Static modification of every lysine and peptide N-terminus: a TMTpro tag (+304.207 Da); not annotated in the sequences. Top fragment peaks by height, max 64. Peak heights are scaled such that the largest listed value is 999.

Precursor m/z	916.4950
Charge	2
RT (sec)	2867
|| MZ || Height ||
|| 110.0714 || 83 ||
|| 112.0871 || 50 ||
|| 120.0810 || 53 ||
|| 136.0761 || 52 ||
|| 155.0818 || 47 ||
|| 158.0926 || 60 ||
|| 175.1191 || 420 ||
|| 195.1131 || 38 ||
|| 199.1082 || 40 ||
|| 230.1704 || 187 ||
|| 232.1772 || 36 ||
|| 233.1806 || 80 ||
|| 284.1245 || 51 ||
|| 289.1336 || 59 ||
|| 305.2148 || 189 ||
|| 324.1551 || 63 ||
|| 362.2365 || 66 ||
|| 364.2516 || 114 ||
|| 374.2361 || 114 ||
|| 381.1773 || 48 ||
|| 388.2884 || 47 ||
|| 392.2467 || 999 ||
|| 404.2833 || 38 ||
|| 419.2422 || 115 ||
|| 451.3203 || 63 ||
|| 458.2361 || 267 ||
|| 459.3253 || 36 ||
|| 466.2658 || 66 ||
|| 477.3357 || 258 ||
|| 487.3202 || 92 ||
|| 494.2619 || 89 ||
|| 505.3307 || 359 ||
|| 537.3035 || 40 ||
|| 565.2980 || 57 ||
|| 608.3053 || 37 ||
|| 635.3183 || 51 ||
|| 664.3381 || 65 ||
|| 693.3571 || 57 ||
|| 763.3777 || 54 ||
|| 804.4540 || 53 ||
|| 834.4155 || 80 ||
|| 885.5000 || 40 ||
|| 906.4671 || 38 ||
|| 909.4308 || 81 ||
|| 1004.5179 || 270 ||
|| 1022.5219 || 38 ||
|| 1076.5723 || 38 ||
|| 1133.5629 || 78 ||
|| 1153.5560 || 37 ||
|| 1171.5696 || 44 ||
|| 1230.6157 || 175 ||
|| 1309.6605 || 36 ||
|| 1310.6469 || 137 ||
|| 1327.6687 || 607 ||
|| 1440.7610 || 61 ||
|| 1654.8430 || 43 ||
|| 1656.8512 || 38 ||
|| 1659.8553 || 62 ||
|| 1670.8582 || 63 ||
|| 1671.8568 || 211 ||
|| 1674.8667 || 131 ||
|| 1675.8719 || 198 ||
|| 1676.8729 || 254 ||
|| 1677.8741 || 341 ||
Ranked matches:
  SIPPEGLAQSELMR - almost certain
Calculated mass: 1830.9834 Da
Precursor error: -4.4 ppm
Intensity explained: 61%
Backbone bonds with an ion: 11 of 13
Ion assignments: immonium R-NH3 112.09; y1-NH3 158.09; y1 175.12; internal PP 195.11; internal PEG 284.12; y2-NH3 289.13; whole tag 305.21; internal PPE 324.16; a1 364.25; internal PPEG 381.18; b1 392.25; y3 419.24; a2 477.34; b2-H2O 487.32; internal PPEGL 494.26; b2 505.33; internal PPEGLA 565.30; y5 635.32; y12^2+ 664.34; y6 763.38; y7 834.42; b6 885.50; y9 1004.52; y10 1133.56; y11 1230.62; y12-H2O 1309.66; y12-NH3 1310.65; y12 1327.67; y13 1440.76

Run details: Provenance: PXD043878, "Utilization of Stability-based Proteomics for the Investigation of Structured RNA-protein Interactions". The sample was taken from Homo sapiens. Conditions of this sample: strain: LNCaP; material: nuclear lysate. Proteins were digested with trypsin. Fragmentation was carried out by HCD, with Orbitrap Exploris 480 as the instrument.